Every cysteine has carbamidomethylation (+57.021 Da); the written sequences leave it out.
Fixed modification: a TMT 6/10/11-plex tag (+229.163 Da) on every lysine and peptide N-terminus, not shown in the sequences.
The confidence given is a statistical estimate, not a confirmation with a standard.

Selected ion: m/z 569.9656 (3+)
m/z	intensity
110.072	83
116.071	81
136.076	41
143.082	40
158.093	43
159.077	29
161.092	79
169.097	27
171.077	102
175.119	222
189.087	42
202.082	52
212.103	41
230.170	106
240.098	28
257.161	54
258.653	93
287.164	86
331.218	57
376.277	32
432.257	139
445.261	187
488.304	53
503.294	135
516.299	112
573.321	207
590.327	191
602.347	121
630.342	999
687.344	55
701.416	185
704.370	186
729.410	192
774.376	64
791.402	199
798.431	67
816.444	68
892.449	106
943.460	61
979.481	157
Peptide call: TNAGGVSTSNSASAVR - almost certain, 99%
Molecular formula: C65[13C]4H119N22[15N]O27
Mass error: -0.0 ppm
Bonds covered: 13 of 15
Organism: Drosophila melanogaster
Measured neutral mass: 1706.875 Da
Residues whose order the peaks leave open: S13-V15
What each peak is: y_1-NH3 158.093 | int(SA) 159.077 | int(ST-CO) 161.092 | int(ST-H2O) 171.077 | y_1 175.119 | int(ST) 189.087 | int(SN) 202.082 | cleaved tag 230.170 | y_2-NH3 257.161 | b_1 331.218 | y_4 432.257 | b_2 445.261 | a_3 488.304 | y_5 503.294 | b_3 516.299 | b_4 573.321 | y_6 590.327 | a_5 602.347 | b_5 630.342 | y_7-NH3 687.344 | a_6 701.416 | y_7 704.370 | b_6 729.410 | y_8-NH3 774.376 | y_8 791.402 | b_7-H2O 798.431 | b_7 816.444 | y_9 892.449 | y_10 979.481

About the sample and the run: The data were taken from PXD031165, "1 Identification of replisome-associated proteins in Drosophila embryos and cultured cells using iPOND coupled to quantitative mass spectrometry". The sample material stems from Drosophila melanogaster. Proteins were proteolysed with trypsin. Fragmentation type: HCD.